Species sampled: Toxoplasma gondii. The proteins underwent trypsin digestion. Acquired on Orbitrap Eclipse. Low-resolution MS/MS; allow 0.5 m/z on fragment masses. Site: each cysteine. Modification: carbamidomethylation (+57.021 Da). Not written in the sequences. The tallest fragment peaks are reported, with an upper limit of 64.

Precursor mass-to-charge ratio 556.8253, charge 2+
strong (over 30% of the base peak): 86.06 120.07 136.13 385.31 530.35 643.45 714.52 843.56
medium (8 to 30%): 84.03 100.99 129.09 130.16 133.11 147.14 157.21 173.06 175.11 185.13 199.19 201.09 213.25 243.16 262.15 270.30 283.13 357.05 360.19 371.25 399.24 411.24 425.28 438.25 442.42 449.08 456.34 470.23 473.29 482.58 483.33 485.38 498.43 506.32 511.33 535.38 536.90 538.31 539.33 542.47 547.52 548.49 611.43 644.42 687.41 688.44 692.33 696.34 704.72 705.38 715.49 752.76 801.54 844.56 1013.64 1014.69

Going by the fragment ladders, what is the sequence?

Precursor (2+) at m/z 556.8253: neutral mass 1111.636 Da.

Beginning at water plus a proton (19.018), read the y ions from the C-terminus:
y1 175.11: +156.09 = R
y3 360.19: +185.08 = tentatively A + N, or G + K/Q, order unknown
y4 473.29: +113.10 = L/I
y5 530.35: +57.06 = G
y6 643.45: +113.10 = L/I
y7 714.52: +71.07 = A
y8 843.56: +129.04 = E
y10 1013.64: +170.08 = tentatively A + V, or G + L/I, order unknown
Remaining mass between the last y ion and MH+: 99.00 = V

Series: b; read from: N-terminus; start: a proton (1.007):
b? 157.21: +156.20 = tentatively R, or G + V, order unknown
b? 270.30: +113.09 = L/I
b? 399.24: +128.94 = E
b? 470.23: +70.99 = A

From b 157.21, y 1013.64 and the neutral mass: 57.20 = G

From these steps alone: VGLEALGL(185.08 Da)R. L stands for leucine or isoleucine, which have the same mass.

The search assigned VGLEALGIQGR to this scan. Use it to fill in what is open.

QG weighs 185.080, for the gap of 185.08.
Total: 1111.635 Da calculated, 1111.636 Da from the precursor.

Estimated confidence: 99%
What each peak is: imm(L/I) = 86.06; a2 = 129.09; b2 = 157.21; y1 = 175.11; b3 = 270.30; y3 = 360.19; a4 = 371.25; b4 = 399.24; y4-17 = 456.34; b5 = 470.23; y4 = 473.29; y5 = 530.35; y6 = 643.45; y6 isotope = 644.42; y7 = 714.52; y7 isotope = 715.49; y8 = 843.56; y8 isotope = 844.56; y10 = 1013.64; y10 isotope = 1014.69